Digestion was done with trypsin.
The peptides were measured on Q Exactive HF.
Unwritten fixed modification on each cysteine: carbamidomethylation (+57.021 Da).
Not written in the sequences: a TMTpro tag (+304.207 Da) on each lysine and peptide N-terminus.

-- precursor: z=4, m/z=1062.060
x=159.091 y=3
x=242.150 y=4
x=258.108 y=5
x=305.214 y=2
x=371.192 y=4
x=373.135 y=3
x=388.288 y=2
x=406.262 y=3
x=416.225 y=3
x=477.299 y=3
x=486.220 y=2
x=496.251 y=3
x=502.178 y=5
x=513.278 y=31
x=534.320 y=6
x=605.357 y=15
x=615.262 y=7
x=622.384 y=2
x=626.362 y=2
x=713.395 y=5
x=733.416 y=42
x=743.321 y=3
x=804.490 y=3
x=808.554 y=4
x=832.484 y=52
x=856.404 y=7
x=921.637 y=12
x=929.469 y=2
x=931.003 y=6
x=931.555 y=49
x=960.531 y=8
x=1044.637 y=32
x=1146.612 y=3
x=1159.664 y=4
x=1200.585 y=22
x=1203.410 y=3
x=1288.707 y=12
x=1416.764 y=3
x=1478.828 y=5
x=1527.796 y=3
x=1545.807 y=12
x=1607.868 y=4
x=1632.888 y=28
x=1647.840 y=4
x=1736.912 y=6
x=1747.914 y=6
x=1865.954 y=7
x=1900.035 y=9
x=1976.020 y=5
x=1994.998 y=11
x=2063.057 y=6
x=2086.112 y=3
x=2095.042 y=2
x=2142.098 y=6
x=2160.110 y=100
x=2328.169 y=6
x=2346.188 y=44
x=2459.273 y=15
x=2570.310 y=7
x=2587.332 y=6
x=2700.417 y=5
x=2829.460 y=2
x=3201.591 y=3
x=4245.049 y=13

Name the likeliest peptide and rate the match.
  TAGAQVVLN[Deamidated]EQELQLWPSDLDKPSSSESLPPGSR [secure, 99%]

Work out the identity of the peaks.
| m/z | ion |
|---|---|
| 2160.110 | y18 |
| 832.484 | b6 |
| 931.555 | b7 |
| 2346.188 | y19 |
| 733.416 | b5 |
| 1044.637 | b8 |
| 513.278 | y5 |
| 1632.888 | y13 |
| 1200.585 | y12 |
| 2459.273 | y20 |
| 605.357 | b4 |
| 1545.807 | b12 |
| 1288.707 | b10 |
| 1900.035 | b15 |
| 960.531 | internal-PSDLDK |
| 2570.310 | y21-NH3 |
| 2142.098 | y18-H2O |
| 2587.332 | y21 |
| 534.320 | b3 |
| 1747.914 | y14 |
| 2063.057 | y17 |
| 2328.169 | y19-H2O |
| 931.003 | y15(2+) |
| 2700.417 | y22 |
| 258.108 | internal-EQ |
| 502.178 | internal-N[Deamidated]EQE |
| 1976.020 | y16 |
| 713.395 | y7 |
| 371.192 | internal-QEL |
| 242.150 | internal-LQ |
| 1159.664 | b9 |
| 373.135 | internal-N[Deamidated]EQ |
| 2086.112 | b16 |
| 159.091 | imm. W |
| 804.490 | a6 |
| 1527.796 | b12-H2O |
| 3201.591 | y26 |
| 496.251 | y5-NH3 |
| 416.225 | y4 |
| 477.299 | b2 |
| 406.262 | b1 |
| 1416.764 | b11 |
| 305.214 | intact tag |
| 2829.460 | y23 |
| 486.220 | internal-LN[Deamidated]EQ |
| 626.362 | y6 |
| 929.469 | y9 |

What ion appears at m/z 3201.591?
The m/z 3201.591 peak is y26, meaning the last 26 residues (NEQELQLWPSDLDKPSSSESLPPGSR), charge 1+.